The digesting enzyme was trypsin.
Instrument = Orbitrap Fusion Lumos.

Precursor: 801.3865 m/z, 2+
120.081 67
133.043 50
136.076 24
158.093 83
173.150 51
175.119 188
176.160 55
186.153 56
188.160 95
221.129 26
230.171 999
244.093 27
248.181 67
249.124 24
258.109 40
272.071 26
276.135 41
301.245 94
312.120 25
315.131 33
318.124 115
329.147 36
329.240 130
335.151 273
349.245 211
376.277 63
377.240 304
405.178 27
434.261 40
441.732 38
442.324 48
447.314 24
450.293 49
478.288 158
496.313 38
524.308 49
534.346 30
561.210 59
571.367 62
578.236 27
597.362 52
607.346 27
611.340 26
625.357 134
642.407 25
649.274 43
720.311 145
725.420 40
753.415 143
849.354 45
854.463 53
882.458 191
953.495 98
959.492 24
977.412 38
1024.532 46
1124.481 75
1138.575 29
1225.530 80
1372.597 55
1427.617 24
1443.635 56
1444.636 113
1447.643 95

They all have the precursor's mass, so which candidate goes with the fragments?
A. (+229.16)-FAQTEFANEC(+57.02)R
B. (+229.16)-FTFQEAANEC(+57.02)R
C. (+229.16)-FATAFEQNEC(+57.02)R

B. b and y ions matched: 9 for A, 17 for B and 7 for C.

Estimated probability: 0.99
Ion assignments: {"y1": 175.119, "y2": 335.151, "y4": 578.236, "y5": 649.274, "y6": 720.311, "y7": 849.354, "y8": 977.412, "y9": 1124.481, "y10": 1225.530, "b1": 377.240, "b2": 478.288, "b3": 625.357, "b4": 753.415, "b5": 882.458, "b6": 953.495, "b7": 1024.532, "b8": 1138.575, "y1-NH3": 158.093, "y2-NH3": 318.124, "y4-NH3": 561.210, "b3-H2O": 607.346, "a1": 349.245, "a2": 450.293, "a3": 597.362, "a4": 725.420, "a5": 854.463, "int(TF-CO)": 221.129, "int(NE)": 244.093, "int(TF)": 249.124, "int(QE)": 258.109, "int(FQ)": 276.135, "int(ANE)": 315.131, "int(QEA)": 329.147, "int(FQE)": 405.178, "imm F": 120.081, "imm C(cam)": 133.043, "cleaved tag": 230.171}